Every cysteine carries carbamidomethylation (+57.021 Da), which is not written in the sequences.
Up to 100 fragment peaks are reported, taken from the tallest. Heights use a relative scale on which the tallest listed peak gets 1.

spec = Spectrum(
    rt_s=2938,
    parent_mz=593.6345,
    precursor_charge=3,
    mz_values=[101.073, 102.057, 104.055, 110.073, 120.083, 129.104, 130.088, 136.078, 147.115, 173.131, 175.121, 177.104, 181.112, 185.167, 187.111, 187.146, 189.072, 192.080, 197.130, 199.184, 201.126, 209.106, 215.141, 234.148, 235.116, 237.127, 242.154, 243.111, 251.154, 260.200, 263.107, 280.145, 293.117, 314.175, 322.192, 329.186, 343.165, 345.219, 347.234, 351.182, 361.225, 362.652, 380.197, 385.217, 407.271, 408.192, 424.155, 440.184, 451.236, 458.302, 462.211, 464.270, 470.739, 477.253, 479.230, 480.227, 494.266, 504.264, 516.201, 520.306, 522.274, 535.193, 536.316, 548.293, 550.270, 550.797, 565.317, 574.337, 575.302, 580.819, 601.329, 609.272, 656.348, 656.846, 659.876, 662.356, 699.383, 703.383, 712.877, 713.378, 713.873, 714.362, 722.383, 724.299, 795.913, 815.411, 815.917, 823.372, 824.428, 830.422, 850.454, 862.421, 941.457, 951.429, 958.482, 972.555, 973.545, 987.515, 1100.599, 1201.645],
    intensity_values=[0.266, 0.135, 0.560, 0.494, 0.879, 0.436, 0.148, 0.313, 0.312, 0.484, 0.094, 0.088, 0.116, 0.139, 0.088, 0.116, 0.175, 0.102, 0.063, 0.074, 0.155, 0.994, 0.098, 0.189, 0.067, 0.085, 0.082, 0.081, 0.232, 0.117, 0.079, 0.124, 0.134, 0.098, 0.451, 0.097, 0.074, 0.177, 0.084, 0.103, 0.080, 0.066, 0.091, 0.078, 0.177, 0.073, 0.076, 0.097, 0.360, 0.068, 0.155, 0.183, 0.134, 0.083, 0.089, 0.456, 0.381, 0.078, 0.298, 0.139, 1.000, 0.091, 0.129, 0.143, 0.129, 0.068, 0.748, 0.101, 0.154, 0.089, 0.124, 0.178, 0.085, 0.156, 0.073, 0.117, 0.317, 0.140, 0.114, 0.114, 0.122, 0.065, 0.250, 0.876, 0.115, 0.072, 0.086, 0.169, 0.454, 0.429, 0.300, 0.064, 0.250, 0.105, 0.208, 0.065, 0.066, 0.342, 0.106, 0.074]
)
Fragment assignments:
- y1 +R, 175.12
- y3 +VS, 361.23
- y5 +NV, 574.34
- y6 +E, 703.38
- y7 +F, 850.45
- y8 +H, 987.52
- y8(2+), 494.27
- y9 +I, 1100.60
- y9(2+), 550.80
- y10 +T, 1201.65
- y10(2+), 601.33
- y12(2+) +NQ, 722.38
- y13(2+) +F, 795.91
- y14(2+) +G, 824.43
- b2 +MG, 189.07
- y11-18(2+), 656.35
- y11-17(2+), 656.85
- y12-18(2+), 713.38
- y12-17(2+), 713.87
- y14-18(2+), 815.41
- y14-17(2+), 815.92
- internal ENV, 343.17
- imm(Q), 101.07
- imm(E), 102.06
- imm(M), 104.06
- imm(H), 110.07
- imm(F), 120.08
Candidates:
- MGFNQTIHFENVVSR [99%]
Molecular formula: C78H119N23O23S; Precursor error: +13.9 ppm; Share of listed intensity explained: 29%; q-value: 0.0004; Protein: DUF5085 domain-containing protein (CKN69_01130, A0A2R7ZYY5); Residues: 13-27; Taxon: Carnobacterium divergens; Order taken from the database: N4-Q5, N11-V12, V13-S14

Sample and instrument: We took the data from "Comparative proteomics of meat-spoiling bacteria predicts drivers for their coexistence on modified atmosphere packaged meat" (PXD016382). Conditions of this sample: material: bacterial cells; medium: meat simulation medium; time: exponential growth phase. Protease: trypsin. The instrument was Q Exactive HF-X, and the fragmentation method was HCD.